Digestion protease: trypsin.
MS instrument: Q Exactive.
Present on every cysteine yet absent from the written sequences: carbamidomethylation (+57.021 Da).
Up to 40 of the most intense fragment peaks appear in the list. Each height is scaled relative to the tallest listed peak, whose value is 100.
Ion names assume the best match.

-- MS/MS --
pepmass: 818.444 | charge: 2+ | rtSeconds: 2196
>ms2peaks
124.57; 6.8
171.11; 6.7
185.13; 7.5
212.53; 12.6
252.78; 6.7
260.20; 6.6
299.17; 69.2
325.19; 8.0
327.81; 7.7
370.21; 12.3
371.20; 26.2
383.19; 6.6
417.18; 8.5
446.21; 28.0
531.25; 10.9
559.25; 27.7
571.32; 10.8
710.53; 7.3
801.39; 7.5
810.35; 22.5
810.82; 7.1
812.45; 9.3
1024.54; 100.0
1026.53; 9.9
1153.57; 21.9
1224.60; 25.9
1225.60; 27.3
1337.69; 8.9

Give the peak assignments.
  371.20 y3
  571.32 y5
  812.45 y8
  1024.54 y10
  1153.57 y11
  1224.60 y12
  1337.69 y13
  171.11 b2
  299.17 b3
  185.13 internal-LA
  370.21 internal-GQLA
  383.19 internal-PDAV
  1225.60 y12+i

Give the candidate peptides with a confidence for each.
{"IGQLAEPDAVATVHSK": "very high, 99%"}

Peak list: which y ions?
y3, y5, y8, y10, y11, y12 and y13.

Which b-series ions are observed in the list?
b2 and b3.

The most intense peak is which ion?
The ion at m/z 1024.54 is y10, corresponding to the last 10 residues (PDAVATVHSK), charge 1+.